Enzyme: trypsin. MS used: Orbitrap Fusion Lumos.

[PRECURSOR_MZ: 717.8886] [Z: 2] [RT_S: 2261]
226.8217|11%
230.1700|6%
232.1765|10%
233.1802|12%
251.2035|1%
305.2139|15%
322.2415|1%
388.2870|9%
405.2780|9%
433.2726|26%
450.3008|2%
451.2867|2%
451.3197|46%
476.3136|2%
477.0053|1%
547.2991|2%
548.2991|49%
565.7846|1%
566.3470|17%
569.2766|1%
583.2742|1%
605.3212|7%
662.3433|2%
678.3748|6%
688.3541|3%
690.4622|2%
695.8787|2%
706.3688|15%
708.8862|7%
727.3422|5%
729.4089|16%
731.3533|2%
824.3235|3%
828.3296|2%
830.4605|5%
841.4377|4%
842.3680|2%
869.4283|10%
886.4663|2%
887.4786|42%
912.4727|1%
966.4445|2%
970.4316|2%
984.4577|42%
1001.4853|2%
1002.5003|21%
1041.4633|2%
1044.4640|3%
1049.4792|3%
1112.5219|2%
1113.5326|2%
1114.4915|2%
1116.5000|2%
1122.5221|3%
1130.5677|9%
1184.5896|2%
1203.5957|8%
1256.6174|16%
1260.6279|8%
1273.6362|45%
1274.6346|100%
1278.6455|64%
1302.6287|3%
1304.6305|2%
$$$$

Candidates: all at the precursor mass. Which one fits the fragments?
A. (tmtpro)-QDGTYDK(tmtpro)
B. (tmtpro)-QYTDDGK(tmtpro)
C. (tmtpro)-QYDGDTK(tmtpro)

Final answer: A, (tmtpro)-QDGTYDK(tmtpro).

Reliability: 99%
Peak annotations: whole tag = 305.2139, a1 = 405.2780, b1 = 433.2726, y1 = 451.3197, b2 = 548.2991, y2 = 566.3470, b3 = 605.3212, a4 = 678.3748, b4-H2O = 688.3541, b4 = 706.3688, prec-H2O++ = 708.8862, y3 = 729.4089, y4 = 830.4605, a5 = 841.4377, b5 = 869.4283, y5 = 887.4786, b6-H2O = 966.4445, b6 = 984.4577, y6 = 1002.5003